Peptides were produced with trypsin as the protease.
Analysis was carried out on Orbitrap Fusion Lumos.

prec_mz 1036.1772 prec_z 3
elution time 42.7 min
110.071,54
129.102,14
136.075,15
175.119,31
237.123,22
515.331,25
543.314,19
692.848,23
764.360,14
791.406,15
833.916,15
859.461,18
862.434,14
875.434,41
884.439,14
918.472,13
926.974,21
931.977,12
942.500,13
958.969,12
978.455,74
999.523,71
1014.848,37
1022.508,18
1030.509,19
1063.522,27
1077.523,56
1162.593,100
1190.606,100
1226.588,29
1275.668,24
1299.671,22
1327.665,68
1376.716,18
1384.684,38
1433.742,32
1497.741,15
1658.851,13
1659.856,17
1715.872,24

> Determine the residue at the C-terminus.
Arginine, i.e. R.

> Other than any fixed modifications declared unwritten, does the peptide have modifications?
Yes (oxidation on M20).

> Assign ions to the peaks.
110.071: imm(H); 136.075: imm(Y); 175.119: y1; 237.123: a2; 515.331: y5; 692.848: b12(2+); 764.360: b6; 833.916: b15(2+); 859.461: y8; 875.434: b16-H2O(2+); 884.439: b16(2+); 926.974: y18-CH4SO(2+); 931.977: b17-H2O(2+); 942.500: y9-CH4SO; 958.969: y18(2+); 978.455: b8; 999.523: y10-CH4SO; 1014.848: p-CH4SO(3+); 1022.508: b18(2+); 1030.509: p-NH3(3+); 1063.522: y10; 1077.523: b9; 1162.593: y11-CH4SO; 1190.606: b10; 1226.588: y11; 1275.668: y12-CH4SO; 1299.671: a11; 1327.665: b11; 1376.716: y13-CH4SO; 1384.684: b12; 1433.742: y14-CH4SO; 1497.741: y14; 1658.851: y16-CH4SO; 1659.856: y16-CH4SO 13C; 1715.872: y17-CH4SO

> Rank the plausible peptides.
TYDIDRVDVLHGPQGTLYGM(ox)NTEGGLIR, probability 0.99

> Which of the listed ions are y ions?
y1, y5, y8, y10, y11, y14 and y18.

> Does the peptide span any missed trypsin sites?
1, namely after R6.